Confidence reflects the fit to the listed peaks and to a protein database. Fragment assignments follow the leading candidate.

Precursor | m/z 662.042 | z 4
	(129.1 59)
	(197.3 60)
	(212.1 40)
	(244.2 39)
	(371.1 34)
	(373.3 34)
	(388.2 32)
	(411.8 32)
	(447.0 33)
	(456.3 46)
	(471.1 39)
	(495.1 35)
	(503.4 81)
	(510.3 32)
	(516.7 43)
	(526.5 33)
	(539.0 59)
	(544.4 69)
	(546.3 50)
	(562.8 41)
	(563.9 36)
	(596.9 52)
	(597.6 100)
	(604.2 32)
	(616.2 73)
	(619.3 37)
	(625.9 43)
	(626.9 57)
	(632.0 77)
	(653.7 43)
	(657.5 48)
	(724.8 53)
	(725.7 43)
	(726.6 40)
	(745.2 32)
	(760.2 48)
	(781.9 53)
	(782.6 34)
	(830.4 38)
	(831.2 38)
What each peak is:
- 632.0: y11++
- 129.1: y1-H2O
- 781.9: y14++
- 724.8: y13++
- 546.3: y4
- 830.4: y15++
- 371.1: b3
What it could be:
#1 QLEEDKNEPNGEADGEDDNNREK	0.90
Mods: none
Monoisotopic mass: 2644.1121 Da
Share of listed intensity explained: 20%
Bonds covered: 6 of 22
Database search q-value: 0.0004
Protein: Nucleus-vacuole junction protein 1 (NVJ1, P38881)
Taxon: Saccharomyces cerevisiae
Neutral mass: 2644.139 Da

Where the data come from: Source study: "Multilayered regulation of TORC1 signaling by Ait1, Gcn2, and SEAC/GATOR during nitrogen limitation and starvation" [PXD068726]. Organism: Saccharomyces cerevisiae. The digesting enzyme was trypsin. MS instrument: Orbitrap Fusion Lumos. Fragments were measured at unit resolution, so match them within 0.5 m/z.